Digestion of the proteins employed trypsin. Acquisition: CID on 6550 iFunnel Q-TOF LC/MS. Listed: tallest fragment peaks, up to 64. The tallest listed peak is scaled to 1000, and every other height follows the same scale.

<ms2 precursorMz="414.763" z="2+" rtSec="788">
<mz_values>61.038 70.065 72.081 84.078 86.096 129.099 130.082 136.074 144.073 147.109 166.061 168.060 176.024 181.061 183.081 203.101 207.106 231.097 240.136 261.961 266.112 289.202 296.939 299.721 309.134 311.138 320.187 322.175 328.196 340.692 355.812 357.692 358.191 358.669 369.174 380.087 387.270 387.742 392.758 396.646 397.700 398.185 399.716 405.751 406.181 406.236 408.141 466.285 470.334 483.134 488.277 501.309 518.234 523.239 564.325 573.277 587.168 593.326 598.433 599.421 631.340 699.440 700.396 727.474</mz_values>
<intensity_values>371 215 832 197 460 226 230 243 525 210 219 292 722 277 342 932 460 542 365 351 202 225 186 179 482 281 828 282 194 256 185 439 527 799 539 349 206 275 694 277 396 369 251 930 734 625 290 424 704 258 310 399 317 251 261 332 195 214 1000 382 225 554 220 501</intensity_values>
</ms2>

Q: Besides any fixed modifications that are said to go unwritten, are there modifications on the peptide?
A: No reportable modification.

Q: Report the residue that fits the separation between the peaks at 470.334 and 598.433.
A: Taking the difference yields 128.099, in agreement with lysine (K), residue mass 128.095.

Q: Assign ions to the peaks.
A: 470.334 -> y_4; 598.433 -> y_5; 299.721 -> y_5(2+); 727.474 -> y_6; 231.097 -> b_2; 203.101 -> a_2; 405.751 -> prec-H2O(2+); 70.065 -> immonium P; 86.096 -> immonium L/I

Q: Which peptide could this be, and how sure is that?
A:
  TEKPLLK - good, 85%

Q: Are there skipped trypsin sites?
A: It has none.

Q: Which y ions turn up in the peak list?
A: y4, y5 and y6.

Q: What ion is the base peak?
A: Ion: y_5. m/z: 598.433. Corresponds to the last 5 residues (KPLLK), charge 1+.

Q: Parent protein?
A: 60S ribosomal protein L8 (L484_026700, W9T0U7, Morus notabilis), residues 175 to 181; the same sequence is also encoded elsewhere (other genes: 2).